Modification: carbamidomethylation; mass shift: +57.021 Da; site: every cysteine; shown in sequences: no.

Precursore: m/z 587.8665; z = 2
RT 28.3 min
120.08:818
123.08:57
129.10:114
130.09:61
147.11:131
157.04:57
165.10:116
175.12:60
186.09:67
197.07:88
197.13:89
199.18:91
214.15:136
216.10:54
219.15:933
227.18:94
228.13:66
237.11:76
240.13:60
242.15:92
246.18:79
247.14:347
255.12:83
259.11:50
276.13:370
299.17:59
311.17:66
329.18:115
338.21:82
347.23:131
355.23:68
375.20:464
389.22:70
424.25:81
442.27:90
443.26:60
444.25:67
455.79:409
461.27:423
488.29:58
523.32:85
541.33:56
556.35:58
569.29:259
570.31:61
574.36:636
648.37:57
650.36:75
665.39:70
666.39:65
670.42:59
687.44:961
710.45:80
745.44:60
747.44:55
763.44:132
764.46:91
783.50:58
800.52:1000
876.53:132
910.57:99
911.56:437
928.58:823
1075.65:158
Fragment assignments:
y(1)	147.11
y(2)	246.18
y(3)	347.23
y(4)	461.27
y(5)	574.36
y(6)	687.44
y(7)	800.52
y(8)	928.58
y(9)	1075.65
b(2)	247.14
b(3)	375.20
b(4)	488.29
y(1)-H2O	129.10
y(1)-NH3	130.09
y(4)-H2O	443.26
y(4)-NH3	444.25
y(5)-H2O	556.35
y(6)-NH3	670.42
y(7)-NH3	783.50
y(8)-H2O	910.57
y(8)-NH3	911.56
y(8)-H2O++	455.79
a(2)	219.15
int(IL-CO)	199.18
int(QI-CO)	214.15
int(NT)	216.10
int(IL)	227.18
int(LN)	228.13
int(QI)	242.15
int(FQ)	276.13
int(LNT-H2O)	311.17
int(LNT)	329.18
int(QIL)	355.23
int(FQI)	389.22
int(LLNT)	442.27
immonium F	120.08
Candidates, best first:
1) VFQILLNTVK (prob. 99%)
Modifications: none | Formula: C56H95N13O14 | Mass error: +5.4 ppm | Bond coverage: 9 of 9 | Organism: Homo sapiens | Precursor neutral mass: 1173.718 Da | Stretches of unproven order: none

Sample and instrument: The specimen is from Homo sapiens. Conditions of this sample: run type: fraction series; strain: HEK293; material: cells; fraction: 20. Fragmented by HCD.